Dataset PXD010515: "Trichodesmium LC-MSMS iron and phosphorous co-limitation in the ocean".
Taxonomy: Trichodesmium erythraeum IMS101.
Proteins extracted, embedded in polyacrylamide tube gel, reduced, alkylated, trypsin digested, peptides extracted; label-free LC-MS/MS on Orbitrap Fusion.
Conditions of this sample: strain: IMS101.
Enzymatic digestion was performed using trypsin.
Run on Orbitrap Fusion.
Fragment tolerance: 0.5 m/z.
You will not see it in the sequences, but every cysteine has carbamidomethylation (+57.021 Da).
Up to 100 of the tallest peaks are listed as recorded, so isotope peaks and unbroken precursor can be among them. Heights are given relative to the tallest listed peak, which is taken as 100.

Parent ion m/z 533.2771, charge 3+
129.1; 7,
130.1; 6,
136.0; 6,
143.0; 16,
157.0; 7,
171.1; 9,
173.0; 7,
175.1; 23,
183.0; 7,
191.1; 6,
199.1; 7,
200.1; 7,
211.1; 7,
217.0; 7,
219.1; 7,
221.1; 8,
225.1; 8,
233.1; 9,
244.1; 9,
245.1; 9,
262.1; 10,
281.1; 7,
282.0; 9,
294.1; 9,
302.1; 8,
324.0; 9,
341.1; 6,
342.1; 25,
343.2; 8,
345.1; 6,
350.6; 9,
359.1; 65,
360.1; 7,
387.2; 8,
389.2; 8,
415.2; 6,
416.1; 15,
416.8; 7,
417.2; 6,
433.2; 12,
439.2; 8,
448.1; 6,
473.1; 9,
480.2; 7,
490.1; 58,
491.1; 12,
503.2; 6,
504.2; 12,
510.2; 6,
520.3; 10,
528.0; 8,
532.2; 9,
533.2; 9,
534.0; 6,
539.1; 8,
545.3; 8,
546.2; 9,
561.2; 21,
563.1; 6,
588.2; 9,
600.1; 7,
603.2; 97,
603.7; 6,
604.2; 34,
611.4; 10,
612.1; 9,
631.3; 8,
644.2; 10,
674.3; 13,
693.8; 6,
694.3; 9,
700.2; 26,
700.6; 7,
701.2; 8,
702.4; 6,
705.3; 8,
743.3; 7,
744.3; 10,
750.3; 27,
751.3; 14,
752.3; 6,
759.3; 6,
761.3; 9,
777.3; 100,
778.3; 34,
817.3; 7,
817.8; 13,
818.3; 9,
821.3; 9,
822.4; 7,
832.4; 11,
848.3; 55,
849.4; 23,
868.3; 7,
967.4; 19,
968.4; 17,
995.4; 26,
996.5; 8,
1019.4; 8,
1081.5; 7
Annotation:
m/z 175.1: y1
m/z 262.1: y2
m/z 359.1: y3
m/z 490.1: y4
m/z 603.2: y5
m/z 302.1: y5^2
m/z 750.3: y6
m/z 821.3: y7
m/z 433.2: b3
m/z 217.0: b3^2
m/z 504.2: b4
m/z 561.2: b5
m/z 281.1: b5^2
m/z 777.3: b7
m/z 389.2: b7^2
m/z 848.3: b8
m/z 995.4: b9
m/z 157.0: y1-H2O
m/z 244.1: y2-H2O
m/z 245.1: y2-NH3
m/z 341.1: y3-H2O
m/z 342.1: y3-NH3
m/z 473.1: y4-NH3
m/z 1019.4: y9-H2O
m/z 415.2: b3-H2O
m/z 759.3: b7-H2O
m/z 611.4: b11-H2O^2
m/z 129.1: a1
m/z 136.0: imm(Y)
m/z 360.1: y3 M+1
m/z 491.1: y4 M+1
m/z 751.3: y6 M+1
m/z 778.3: b7 M+1
m/z 849.4: b8 M+1
m/z 996.5: b9 M+1
Rank 1: RIYAGTDAFLMPSR
Conf.: near certain
Mass error: +0.8 ppm; Intensity explained: 56%; Cleavages seen: 10 of 13; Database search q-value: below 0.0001; Protein match: Glycogen synthase (glgA, Q113E3); Species: Trichodesmium erythraeum; Measured neutral mass: 1596.809 Da; Residues the ladder does not order: R1-Y3, T6-D7